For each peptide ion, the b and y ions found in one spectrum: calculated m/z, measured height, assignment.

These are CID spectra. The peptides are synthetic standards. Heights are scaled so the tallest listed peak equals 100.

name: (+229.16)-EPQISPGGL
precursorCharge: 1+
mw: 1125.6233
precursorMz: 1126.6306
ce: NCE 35
mzs: [343.20,359.21,430.23,456.27,543.31,584.32,697.41,768.43,784.44,881.49,938.51,995.54]
intensities: [4,16,6,3,2,34,57,58,100,2,8,14]
ann: ["y4","b1","y5","b2","y6","b3","b4","y8","b5","b6","b7","b8"]

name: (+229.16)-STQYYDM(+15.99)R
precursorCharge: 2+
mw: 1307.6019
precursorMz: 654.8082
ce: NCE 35
mzs: [317.20,322.15,546.31,600.24,709.37,872.44,987.46]
intensities: [1,29,2,1,4,4,100]
ann: ["b1","y2","b3","y4","b4","b5","b6"]

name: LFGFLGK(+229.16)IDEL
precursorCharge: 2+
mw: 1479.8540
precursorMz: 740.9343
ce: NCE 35
mzs: [261.14,318.18,376.17,423.76,452.27,465.25,489.26,496.81,508.81,553.35,578.33,582.35,610.86,635.36,675.39,684.39,846.51,903.53,992.61,1016.62,1105.70,1163.69,1220.71]
intensities: [6,11,5,2,1,15,9,20,9,18,20,9,61,6,100,32,14,83,29,36,14,2,17]
ann: ["y2","b3","y3","y5++","y6++","b4","y4","b7++","y7++","b8++","b5","y8++","y9++","b6","b10++","y10++","y5","y6","b7","y7","b8","y8","y9"]

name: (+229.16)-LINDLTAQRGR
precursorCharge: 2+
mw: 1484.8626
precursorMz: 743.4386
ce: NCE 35
mzs: [232.14,343.25,344.70,388.24,401.24,456.34,516.30,570.38,572.32,587.34,627.87,656.38,685.41,688.38,798.49,801.47,899.54,916.50,970.58,1030.54,1098.64,1143.62,1254.74,1311.76]
intensities: [2,9,2,1,2,6,2,10,3,4,5,18,100,3,3,66,6,5,4,3,3,3,4,3]
ann: ["y2","b1","y6++","y3","y7++","b2","y4","b3","y10++","y5","b9++","b10++","b4","y6","b5","y7","b6","y8","b7","y9","b8","y10","b9","b10"]

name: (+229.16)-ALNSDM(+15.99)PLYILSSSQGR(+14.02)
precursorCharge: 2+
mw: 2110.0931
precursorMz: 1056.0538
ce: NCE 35
mzs: [730.39,748.39,861.48,1024.54,1234.68,1363.71,1381.71]
intensities: [8,1,1,100,2,1,3]
ann: ["b5","y7","y8","y9","y11","b10","y12"]

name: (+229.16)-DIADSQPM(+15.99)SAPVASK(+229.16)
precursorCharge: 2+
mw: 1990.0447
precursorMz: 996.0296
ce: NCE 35
mzs: [345.20,376.28,458.28,463.31,529.32,534.34,633.41,644.35,730.47,731.38,801.50,859.44,888.54,956.49,1035.57,1103.52,1132.62,1190.56,1260.68,1261.59,1347.71,1457.71,1462.74,1528.75,1533.78,1615.78,1646.86]
intensities: [12,7,9,10,11,17,2,100,71,38,12,77,11,12,1,5,62,5,5,28,48,8,6,5,6,3,5]
ann: ["b1","y1","b2","y2","b3","y3","y4","b4","y5","b5","y6","b6","y7","b7","y8","b8","y9","b9","y10","b10","y11","b12","y12","b13","y13","b14","y14"]

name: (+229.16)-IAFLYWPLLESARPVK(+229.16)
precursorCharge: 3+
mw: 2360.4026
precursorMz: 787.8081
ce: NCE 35
mzs: [286.70,343.25,364.75,376.28,400.27,414.29,443.79,475.34,508.31,561.36,564.85,572.40,621.39,669.92,674.44,728.50,762.96,799.54,837.51,844.49,886.57,895.51,901.03,944.04,974.57,993.57,1010.09,1015.61,1023.59,1128.69,1233.72,1241.78,1338.83,1346.81,1475.85,1524.91,1687.97]
intensities: [2,25,2,13,2,27,30,3,2,34,4,40,2,45,38,2,55,3,44,61,8,23,24,2,52,9,100,8,33,6,5,3,36,2,5,7,4]
ann: ["y3++","b1","y4++","y1","y5++","b2","y6++","y2","y7++","b3","y8++","y3","y9++","y10++","b4","y4","y11++","y5","b5","y12++","y6","b13++","y13++","b14++","y14++","b15++","y15++","y7","b6","y8","b8","y9","y10","b9","b10","y11","y12"]

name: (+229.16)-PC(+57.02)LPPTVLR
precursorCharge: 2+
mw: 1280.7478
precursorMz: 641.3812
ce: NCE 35
mzs: [288.20,387.27,478.27,487.25,488.32,585.37,600.34,682.42,697.39,795.51,895.49,955.54,994.56,1107.64]
intensities: [4,3,1,40,10,7,98,100,6,18,21,12,32,33]
ann: ["y2","y3","y8++","b2","y4","y5","b3","y6","b4","y7","b6","y8","b7","b8"]

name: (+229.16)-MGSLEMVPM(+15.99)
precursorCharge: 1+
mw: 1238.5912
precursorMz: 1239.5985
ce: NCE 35
mzs: [505.26,618.35,747.39,878.43,977.50,1074.55]
intensities: [1,2,9,30,100,7]
ann: ["b3","b4","b5","b6","b7","b8"]

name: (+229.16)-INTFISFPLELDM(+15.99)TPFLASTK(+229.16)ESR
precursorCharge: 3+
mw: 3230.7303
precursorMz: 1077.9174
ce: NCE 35
mzs: [457.30,558.34,682.89,705.41,733.41,818.50,849.50,905.53,936.53,1042.05,1052.60,1090.58,1120.65,1164.11,1207.63,1262.73,1264.17,1267.72,1337.70,1364.77,1388.23,1391.78,1445.25,1465.82,1485.80,1504.86,1529.32,1612.86,1619.89,1727.88,1867.97]
intensities: [7,13,73,33,13,60,7,47,27,20,47,27,13,7,40,13,20,7,20,100,7,27,20,20,20,20,13,7,67,7,7]
ann: ["b2","b3","y10++","b4","y11++","b5","y5","b6","y6","y16++","b7","y17++","y8","y18++","y19++","b9","y20++","y9","y21++","y10","y22++","b10","y23++","y11","b22++","b11","b23++","y12","b12","y13","b14"]

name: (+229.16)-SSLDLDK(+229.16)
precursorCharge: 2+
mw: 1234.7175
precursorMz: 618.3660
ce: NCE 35
mzs: [317.20,376.28,404.23,491.30,517.32,632.35,719.41,745.43,832.50,860.46,919.53]
intensities: [8,100,8,21,9,72,13,13,7,72,10]
ann: ["b1","y1","b2","y2","b3","b4","y4","b5","y5","b6","y6"]

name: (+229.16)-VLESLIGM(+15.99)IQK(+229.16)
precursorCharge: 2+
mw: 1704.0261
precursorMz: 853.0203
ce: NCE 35
mzs: [329.24,376.28,442.32,504.33,571.37,617.42,658.40,764.45,771.48,821.48,884.57,934.56,941.59,1047.64,1134.68,1201.71,1263.72,1329.76,1376.80]
intensities: [2,2,2,2,4,2,2,1,6,100,7,3,2,1,3,2,1,1,2]
ann: ["b1","y1","b2","y2","b3","y3","b4","y4","b5","y5","b6","y6","b7","y7","y8","b9","y9","b10","y10"]